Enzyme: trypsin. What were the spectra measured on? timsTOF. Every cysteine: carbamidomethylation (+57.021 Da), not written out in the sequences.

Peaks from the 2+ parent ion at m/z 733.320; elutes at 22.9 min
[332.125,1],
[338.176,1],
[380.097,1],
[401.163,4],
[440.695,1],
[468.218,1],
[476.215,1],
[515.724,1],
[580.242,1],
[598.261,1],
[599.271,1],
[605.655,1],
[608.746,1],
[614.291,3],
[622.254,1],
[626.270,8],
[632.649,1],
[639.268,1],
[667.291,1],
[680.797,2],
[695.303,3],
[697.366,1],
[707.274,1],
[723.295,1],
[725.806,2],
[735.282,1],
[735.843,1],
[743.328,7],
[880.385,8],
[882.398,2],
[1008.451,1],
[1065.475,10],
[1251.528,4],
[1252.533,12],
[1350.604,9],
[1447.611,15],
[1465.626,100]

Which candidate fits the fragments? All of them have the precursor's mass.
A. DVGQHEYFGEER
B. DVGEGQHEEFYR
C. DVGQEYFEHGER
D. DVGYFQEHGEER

Pick B, DVGEGQHEEFYR.

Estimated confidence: 99%
Fragment annotation: 338.176 y2, 614.291 y4, 743.328 y5, 880.385 y6, 440.695 y6++, 1008.451 y7, 1065.475 y8, 1251.528 y10, 626.270 y10++, 1350.604 y11, 401.163 b4, 723.295 b7, 468.218 y3-NH3, 667.291 y11-NH3++, 695.303 a7, 1465.626 parent